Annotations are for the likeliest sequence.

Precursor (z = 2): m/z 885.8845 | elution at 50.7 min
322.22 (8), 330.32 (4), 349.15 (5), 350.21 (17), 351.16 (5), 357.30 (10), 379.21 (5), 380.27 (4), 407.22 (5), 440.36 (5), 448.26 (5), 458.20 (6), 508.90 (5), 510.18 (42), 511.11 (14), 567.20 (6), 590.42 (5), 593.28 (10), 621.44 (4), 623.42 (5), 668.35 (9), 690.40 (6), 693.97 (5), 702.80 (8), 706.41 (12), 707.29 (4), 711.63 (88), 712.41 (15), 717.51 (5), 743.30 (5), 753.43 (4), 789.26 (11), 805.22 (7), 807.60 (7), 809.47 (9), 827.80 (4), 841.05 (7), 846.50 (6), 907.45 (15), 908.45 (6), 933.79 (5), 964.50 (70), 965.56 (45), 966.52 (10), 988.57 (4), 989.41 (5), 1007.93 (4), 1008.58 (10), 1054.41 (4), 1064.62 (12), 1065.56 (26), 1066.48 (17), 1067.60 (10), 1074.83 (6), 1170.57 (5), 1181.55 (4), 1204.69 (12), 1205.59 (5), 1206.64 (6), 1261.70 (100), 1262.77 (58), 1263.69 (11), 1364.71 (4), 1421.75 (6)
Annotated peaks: 322.22 -> a2, 330.32 -> y2-NH3, 350.21 -> b2, 351.16 -> b2 13C, 458.20 -> y3-NH3, 510.18 -> b3, 511.11 -> b3 13C, 590.42 -> y4, 706.41 -> b5, 707.29 -> b5 13C, 711.63 -> y11 2+, 753.43 -> y5, 964.50 -> y7, 965.56 -> y7 13C, 1065.56 -> y8, 1066.48 -> y8 13C, 1181.55 -> b9, 1261.70 -> y10, 1262.77 -> y10 13C, 1421.75 -> y11
Assignment: YWC[Carbamidomethyl]PVTPNYDQD[Carbamidomethyl]R (tentative, 40%) or YWC[Carbamidomethyl]PVTPNYD[Carbamidomethyl]QDR (speculative, 15%)

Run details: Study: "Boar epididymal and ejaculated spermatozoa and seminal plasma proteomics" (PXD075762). Sample source (organism): Sus scrofa domesticus. Sample details: strain: Pietrain; material: ejaculated spermatozoa; health: mature fertile; fraction: gel band 18; extract: SDS extraction, SDS-PAGE in-gel tryptic digest. Proteins were digested with trypsin. Mass spectrometer: LTQ Orbitrap Velos. Fragmentation method: CID. Fragment masses are of low resolution, good to about 0.5 m/z.